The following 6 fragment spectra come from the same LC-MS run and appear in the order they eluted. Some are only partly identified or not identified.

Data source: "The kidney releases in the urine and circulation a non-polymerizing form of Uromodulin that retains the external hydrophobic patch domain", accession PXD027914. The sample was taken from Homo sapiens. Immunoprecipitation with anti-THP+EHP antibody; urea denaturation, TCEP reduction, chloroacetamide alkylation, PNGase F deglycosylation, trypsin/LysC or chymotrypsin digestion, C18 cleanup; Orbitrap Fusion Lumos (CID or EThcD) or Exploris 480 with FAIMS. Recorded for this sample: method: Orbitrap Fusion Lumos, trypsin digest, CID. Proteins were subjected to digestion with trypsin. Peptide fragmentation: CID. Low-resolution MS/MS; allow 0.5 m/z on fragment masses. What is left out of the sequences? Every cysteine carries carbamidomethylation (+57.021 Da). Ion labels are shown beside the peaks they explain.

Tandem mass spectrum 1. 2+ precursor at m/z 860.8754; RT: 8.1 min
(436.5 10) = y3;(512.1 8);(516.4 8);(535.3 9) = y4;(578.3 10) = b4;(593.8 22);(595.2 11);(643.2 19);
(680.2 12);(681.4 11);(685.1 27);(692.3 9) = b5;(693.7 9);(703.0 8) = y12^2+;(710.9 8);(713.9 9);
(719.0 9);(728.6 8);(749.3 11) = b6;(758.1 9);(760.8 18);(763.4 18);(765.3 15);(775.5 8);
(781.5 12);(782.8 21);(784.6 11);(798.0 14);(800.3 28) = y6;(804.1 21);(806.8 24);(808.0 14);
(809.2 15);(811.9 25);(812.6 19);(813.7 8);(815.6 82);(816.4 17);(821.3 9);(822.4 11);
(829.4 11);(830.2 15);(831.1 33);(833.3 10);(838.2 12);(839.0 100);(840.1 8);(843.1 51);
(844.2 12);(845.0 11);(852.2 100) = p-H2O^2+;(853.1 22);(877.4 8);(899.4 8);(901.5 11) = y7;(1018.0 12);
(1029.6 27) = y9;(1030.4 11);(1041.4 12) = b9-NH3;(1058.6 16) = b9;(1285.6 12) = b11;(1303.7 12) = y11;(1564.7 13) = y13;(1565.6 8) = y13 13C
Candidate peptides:
  RCTCNGATHQVTCR: confident, 99%
Explained intensity: 26% | Protein: IgGFc-binding protein (FCGBP, Q9Y6R7) | Residues the ladder does not order: T12-R14

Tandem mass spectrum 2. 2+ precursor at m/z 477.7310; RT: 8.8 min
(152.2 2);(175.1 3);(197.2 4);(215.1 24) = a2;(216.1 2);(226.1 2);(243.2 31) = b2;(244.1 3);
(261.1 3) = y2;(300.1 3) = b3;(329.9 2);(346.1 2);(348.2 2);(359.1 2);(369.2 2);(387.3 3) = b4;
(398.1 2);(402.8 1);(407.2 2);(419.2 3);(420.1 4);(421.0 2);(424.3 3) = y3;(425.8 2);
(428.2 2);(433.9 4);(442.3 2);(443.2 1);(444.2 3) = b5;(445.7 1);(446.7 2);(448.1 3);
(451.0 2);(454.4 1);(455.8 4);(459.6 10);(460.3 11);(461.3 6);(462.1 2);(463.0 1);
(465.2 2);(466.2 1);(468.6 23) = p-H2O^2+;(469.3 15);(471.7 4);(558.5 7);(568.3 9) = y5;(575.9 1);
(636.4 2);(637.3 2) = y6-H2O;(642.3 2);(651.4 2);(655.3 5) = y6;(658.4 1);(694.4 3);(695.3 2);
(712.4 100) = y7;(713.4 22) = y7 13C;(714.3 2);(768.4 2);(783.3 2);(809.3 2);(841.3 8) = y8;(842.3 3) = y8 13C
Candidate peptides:
  LEGSGSYNK: confident, 99%
Explained intensity: 63% | Protein: Immunoglobulin lambda variable 4-60 (IGLV4-60, A0A075B6I1) | Residues the ladder does not order: N8-K9

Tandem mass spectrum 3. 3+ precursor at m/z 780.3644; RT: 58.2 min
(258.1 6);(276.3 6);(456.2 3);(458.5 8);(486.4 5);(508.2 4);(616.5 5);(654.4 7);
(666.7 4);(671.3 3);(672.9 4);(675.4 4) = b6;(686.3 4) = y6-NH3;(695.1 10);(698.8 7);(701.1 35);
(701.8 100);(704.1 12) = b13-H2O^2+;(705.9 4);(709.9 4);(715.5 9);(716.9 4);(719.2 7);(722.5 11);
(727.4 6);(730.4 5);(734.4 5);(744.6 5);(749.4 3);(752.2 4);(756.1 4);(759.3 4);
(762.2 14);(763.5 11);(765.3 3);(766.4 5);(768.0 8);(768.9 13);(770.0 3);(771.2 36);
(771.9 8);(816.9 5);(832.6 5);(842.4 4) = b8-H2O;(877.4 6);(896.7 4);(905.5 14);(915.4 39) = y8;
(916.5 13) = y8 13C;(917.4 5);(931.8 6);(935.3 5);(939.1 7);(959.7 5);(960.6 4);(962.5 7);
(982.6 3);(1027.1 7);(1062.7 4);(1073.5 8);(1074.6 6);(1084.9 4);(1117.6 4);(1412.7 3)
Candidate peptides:
  GLTFQQNASSMCVPDQDTAIR: probable, 90%
Explained intensity: 13% | Residues the ladder does not order: G1-Q6, N7-V13, P14-R21

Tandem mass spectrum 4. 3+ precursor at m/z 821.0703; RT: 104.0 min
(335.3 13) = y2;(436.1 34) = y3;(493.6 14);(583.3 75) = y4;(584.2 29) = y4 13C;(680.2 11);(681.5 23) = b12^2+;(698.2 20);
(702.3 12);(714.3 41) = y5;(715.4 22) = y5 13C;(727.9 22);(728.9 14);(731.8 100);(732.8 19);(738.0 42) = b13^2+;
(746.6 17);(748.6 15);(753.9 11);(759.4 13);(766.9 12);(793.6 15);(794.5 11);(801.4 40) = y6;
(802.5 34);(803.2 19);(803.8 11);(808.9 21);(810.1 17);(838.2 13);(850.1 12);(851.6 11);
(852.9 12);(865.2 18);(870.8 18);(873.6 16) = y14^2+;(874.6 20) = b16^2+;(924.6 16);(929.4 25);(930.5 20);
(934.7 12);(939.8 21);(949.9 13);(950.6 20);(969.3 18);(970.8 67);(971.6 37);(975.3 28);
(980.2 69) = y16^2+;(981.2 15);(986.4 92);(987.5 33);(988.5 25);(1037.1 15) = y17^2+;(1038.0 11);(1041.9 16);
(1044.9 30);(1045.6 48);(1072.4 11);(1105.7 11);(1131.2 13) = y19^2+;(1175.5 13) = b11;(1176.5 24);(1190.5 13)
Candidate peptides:
  VTSTLTIKESDWLGESMFTCR: likely, 80%
  VTSTLTIKESDWLGQSMFTCR selected as M+1: unlikely, 5%

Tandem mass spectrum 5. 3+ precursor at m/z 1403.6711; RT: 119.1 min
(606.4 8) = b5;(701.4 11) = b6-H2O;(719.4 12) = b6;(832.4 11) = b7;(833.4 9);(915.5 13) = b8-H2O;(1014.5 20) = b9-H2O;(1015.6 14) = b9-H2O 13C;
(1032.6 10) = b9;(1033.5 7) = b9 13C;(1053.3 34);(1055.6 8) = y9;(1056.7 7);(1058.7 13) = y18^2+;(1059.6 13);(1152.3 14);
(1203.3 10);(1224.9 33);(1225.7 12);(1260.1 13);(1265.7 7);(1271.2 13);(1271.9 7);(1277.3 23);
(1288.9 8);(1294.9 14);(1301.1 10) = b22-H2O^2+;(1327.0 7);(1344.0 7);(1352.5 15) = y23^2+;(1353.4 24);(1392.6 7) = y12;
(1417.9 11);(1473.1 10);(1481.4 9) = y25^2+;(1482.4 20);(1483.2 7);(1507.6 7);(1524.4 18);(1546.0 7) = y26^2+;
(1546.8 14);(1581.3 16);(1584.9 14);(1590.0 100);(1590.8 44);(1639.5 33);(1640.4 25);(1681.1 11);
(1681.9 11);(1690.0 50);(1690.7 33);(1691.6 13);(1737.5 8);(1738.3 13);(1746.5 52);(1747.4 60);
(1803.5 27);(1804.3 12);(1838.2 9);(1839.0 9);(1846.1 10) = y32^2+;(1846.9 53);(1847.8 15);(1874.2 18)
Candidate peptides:
  YFAHSILTVSEEEWNTGETYTCVVAHEALPNRVTER: probable, 90%
Explained intensity: 16% | Protein: Immunoglobulin heavy constant mu (IGHM, P01871) | Residues the ladder does not order: Y1-H4, T8-V9, W14-E18, T19-V24, A25-E27, A28-R36

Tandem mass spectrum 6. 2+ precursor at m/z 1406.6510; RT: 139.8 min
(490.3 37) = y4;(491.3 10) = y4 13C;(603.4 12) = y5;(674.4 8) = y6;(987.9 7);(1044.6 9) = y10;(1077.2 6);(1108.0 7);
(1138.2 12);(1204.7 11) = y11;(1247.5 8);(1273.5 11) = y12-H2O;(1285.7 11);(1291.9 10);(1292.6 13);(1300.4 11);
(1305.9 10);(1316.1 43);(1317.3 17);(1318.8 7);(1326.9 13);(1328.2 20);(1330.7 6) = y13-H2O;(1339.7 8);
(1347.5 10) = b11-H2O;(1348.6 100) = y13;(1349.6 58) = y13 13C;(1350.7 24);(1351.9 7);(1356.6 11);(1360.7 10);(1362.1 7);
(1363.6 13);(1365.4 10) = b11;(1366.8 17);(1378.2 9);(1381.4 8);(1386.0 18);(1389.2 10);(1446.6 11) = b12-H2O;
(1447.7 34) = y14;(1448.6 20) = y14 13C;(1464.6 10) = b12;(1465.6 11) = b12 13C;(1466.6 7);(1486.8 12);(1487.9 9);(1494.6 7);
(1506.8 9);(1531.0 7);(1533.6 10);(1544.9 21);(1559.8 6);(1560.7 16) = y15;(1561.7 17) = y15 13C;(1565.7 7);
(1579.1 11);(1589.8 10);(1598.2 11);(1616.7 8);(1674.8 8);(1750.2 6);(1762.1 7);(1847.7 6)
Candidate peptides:
  FDFM(ox)GTCTYLLVGSCGQNAALPAFR: probable, 90%
Explained intensity: 45% | Protein: IgGFc-binding protein (FCGBP, Q9Y6R7) | Residues the ladder does not order: F1-L10, G13-S14, G16-A19, P22-R25